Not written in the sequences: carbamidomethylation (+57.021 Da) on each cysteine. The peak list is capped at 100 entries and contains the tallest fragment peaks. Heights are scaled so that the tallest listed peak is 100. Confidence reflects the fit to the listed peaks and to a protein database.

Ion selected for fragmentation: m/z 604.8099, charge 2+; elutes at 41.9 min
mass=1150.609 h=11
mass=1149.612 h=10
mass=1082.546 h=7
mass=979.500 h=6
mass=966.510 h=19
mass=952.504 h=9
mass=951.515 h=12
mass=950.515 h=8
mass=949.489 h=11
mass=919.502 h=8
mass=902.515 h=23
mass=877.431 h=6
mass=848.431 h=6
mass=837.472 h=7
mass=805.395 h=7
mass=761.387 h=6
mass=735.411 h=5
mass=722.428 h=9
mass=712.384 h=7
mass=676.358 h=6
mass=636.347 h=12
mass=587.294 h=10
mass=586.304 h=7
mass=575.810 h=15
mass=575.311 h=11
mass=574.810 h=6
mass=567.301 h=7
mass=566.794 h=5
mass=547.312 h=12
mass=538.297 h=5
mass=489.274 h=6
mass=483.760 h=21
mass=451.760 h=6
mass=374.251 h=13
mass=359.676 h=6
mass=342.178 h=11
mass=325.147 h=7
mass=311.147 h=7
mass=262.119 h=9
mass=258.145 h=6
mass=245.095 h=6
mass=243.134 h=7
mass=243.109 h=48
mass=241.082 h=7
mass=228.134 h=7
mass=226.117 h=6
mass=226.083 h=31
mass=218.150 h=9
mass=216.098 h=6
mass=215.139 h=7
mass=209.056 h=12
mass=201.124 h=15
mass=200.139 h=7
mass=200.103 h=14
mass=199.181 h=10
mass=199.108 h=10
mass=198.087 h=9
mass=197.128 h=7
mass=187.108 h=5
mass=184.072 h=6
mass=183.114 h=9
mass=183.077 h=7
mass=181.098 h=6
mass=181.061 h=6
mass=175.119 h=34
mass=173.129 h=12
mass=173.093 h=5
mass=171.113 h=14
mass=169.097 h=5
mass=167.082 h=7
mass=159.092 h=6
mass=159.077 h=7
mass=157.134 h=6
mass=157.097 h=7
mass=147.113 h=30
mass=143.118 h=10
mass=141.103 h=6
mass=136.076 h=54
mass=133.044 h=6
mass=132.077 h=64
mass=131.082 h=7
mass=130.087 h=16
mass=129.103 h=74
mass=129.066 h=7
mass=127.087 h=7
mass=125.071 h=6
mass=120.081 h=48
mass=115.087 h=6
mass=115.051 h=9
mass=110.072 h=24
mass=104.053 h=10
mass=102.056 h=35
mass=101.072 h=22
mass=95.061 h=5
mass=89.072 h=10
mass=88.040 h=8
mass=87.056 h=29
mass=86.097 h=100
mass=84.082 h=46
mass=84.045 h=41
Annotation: y1 +R 175.119 | y4 +SLY 538.297 | y6 +AL 722.428 | y8 +PM(ox) 966.510 | y8++ 483.760 | b2 +NQ 243.109 | y8-CH4SO 902.515 | y8-NH3 949.489 | y8-CH4SO++ 451.760 | b2-NH3 226.083 | a1 87.056 | Q-NH3 immonium 84.045 | L/I immonium 86.097 | Q immonium 101.072 | M immonium 104.053 | Y immonium 136.076
Proposed peptide: NQPM(ox)ALSLYR
Assignment confidence: very likely
Other possibilities: -
Formula: C52H85N15O16S | Monoisotopic mass: 1207.6019 Da | Precursor error: +2.7 ppm | Backbone bonds with an ion: 4 of 9 | Precursor neutral mass: 1207.605 Da

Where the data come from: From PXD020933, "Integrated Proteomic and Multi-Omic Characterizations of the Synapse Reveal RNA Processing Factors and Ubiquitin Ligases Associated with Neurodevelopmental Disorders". Species in the dataset: Homo sapiens and Mus musculus. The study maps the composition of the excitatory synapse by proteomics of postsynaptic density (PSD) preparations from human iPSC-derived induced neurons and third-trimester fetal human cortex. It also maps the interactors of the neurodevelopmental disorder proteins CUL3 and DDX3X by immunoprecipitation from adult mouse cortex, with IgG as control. Recorded for this sample: strain: hiPSC-derived induced neurons; material: induced neurons; time: 3 weeks; extract: postsynaptic density fraction. Digestion was done with trypsin. Spectra were acquired by HCD fragmentation; the instrument was Q Exactive.